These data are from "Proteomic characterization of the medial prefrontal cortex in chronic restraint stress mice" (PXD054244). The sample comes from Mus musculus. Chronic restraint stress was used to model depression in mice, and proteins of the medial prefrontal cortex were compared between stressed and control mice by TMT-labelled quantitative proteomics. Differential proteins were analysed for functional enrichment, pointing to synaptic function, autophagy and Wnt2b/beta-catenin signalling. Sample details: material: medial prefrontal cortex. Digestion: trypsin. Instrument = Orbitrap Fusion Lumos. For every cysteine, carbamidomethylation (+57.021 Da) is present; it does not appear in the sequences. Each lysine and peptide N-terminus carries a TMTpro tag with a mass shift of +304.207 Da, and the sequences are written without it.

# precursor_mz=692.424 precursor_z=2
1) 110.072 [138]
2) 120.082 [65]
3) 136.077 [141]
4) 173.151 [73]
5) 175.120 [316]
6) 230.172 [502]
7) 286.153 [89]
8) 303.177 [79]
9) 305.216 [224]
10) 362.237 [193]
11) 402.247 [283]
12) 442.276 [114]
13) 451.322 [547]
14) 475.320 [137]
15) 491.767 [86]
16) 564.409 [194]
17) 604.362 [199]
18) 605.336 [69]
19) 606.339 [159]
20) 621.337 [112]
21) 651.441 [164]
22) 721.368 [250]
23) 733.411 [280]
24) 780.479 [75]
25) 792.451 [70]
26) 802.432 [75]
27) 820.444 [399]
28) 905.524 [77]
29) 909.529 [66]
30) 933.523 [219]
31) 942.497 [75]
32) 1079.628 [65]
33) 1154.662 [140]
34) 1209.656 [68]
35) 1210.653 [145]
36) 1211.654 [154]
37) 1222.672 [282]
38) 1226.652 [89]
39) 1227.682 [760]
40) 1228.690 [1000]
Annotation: 451.32 is y1+; 564.41 is y2+; 651.44 is y3+; 780.48 is y4+; 909.53 is y5+; 362.24 is b1+; 475.32 is b2+; 604.36 is b3+; 733.41 is b4+; 820.44 is b5+; 933.52 is b6+; 802.43 is b5-H2O+; 792.45 is a5+; 905.52 is a6+; 305.22 is cleaved tag
Proposed peptide: GIEESLK - near certain
Explained intensity: 36%; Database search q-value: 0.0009; Measured neutral mass: 1382.833 Da; Residues the ladder does not order: none